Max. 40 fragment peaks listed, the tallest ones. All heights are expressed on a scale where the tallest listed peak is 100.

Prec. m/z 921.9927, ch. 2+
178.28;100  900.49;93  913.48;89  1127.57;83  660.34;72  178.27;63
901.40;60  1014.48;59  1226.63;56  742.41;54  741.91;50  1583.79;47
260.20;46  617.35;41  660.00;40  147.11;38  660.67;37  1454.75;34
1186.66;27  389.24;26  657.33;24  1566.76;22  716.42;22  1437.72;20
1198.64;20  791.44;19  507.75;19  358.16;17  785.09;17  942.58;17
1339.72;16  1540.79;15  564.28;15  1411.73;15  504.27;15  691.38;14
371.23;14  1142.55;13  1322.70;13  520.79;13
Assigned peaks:
  147.11 y1 +K
  260.20 y2 +L
  389.24 y3 +E
  504.27 y4 +D
  617.35 y5 +L
  716.42 y6 +V
  942.58 y8 +LL
  1186.66 y10 +ED
  657.33 b5
  901.40 b7 +ED
  1014.48 b8 +L
  507.75 b8++
  1127.57 b9 +L
  564.28 b9++
  1226.63 b10 +V
  1339.72 b11 +L
  1454.75 b12 +D
  1583.79 b13 +E
  371.23 y3-H2O
  1322.70 b11-NH3
  1437.72 b12-NH3
  1566.76 b13-NH3
  1198.64 a10
  913.48 prec-NH3++
  358.16 int. LDE
Matches:
* (+43.01)-TRQLDEDLLVLDELK	50%
* something else	50%

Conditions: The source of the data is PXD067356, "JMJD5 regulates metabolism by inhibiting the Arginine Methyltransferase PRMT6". Organisms in this study: Homo sapiens and Mus musculus. Sample conditions: genotype: JMJD5 wild type. Proteolysis: trypsin. Instrument: Orbitrap Fusion Lumos; fragmentation: HCD.